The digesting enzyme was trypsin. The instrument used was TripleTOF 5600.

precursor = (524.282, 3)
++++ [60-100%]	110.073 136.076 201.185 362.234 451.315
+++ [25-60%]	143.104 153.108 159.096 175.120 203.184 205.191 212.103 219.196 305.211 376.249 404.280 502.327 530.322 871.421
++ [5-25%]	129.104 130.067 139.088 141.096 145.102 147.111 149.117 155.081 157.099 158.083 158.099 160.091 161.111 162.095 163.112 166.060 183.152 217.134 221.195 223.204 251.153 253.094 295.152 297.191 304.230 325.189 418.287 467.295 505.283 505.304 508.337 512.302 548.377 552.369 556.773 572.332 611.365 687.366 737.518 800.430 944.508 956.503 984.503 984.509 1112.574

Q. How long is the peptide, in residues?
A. Residue count: 12.

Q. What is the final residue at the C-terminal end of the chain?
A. Arginine, symbol R.

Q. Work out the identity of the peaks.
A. 175.120 -> y1, 572.332 -> y4, 687.366 -> y5, 800.430 -> y6, 944.508 -> y8, 1112.574 -> y10, 362.234 -> b1, 530.322 -> b3, 295.152 -> y2-NH3, 502.327 -> a3, 110.073 -> immonium H, 305.211 -> tag ion

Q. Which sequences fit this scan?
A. {"[iTRAQ8plex]-GPAPSGLDLFHR": "high"}